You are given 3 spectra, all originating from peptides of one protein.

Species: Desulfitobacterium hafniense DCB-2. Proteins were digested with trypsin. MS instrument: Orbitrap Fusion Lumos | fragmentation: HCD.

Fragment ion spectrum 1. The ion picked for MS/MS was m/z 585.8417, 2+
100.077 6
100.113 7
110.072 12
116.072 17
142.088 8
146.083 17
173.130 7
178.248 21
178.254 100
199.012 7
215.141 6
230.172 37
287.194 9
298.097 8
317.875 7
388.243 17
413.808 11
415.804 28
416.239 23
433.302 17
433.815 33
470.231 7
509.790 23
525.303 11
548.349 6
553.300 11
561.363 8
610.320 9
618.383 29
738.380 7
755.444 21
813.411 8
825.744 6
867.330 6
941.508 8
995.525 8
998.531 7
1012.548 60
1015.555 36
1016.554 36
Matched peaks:
110.072,imm. H
230.172,intact tag
287.194,b1
388.243,a2
416.239,b2
433.302,y2
525.303,a3
553.300,b3
561.363,y3
610.320,b4
618.383,y4
738.380,b5
755.444,y5
Proposed peptides:
1. [TMT6plex]-GEHGQGK[TMT6plex] 0.98

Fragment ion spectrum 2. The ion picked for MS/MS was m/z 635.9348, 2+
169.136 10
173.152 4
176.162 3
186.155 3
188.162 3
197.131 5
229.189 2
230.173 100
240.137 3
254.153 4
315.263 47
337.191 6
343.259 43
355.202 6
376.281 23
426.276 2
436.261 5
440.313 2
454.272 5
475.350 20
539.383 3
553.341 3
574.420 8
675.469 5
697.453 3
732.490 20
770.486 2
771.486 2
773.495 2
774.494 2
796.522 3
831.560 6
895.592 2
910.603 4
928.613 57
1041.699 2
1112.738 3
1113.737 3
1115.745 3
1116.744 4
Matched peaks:
169.136,int(PV-CO)
197.131,int(PV)
230.173,intact tag
254.153,int(PVG)
315.263,a1
343.259,b1
355.202,int(PVGT)
376.281,y1
440.313,b2
454.272,int(PVGTV)
475.350,y2
539.383,b3
553.341,int(PVGTVV)
574.420,y3
675.469,y4
697.453,b5
732.490,y5
796.522,b6
831.560,y6
895.592,b7
910.603,y7-H2O
928.613,y7
Proposed peptides:
1. [TMT6plex]-IPVGTVVK[TMT6plex] 0.99

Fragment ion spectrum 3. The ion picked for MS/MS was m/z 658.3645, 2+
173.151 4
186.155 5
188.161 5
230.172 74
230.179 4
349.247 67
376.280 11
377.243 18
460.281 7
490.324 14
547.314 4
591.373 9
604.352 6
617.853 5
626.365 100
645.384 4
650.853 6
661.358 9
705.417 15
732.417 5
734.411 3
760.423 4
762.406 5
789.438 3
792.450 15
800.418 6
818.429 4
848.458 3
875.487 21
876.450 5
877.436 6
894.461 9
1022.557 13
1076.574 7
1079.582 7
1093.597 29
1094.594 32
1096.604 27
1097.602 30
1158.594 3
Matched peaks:
230.172,intact tag
349.247,a1
376.280,y1
377.243,b1
460.281,b2-CH4SO
490.324,y2
547.314,b3-CH4SO
591.373,y3
626.365,precursor-CH4SO²⁺
661.358,b4-CH4SO
705.417,y4
762.406,b5-CH4SO
792.450,y5
875.487,y6-CH4SO
876.450,b6-CH4SO
Proposed peptides:
1. [TMT6plex]-FM[Oxidation]SNTNK[TMT6plex] 0.99

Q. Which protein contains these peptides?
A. GTPase Obg (obg, B8FUR9).

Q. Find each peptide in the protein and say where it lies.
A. GEHGQGK (69-75), IPVGTVVK (89-96), FMSNTNK (129-135).

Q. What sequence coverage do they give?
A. In residues: 22 of 424, or 5%.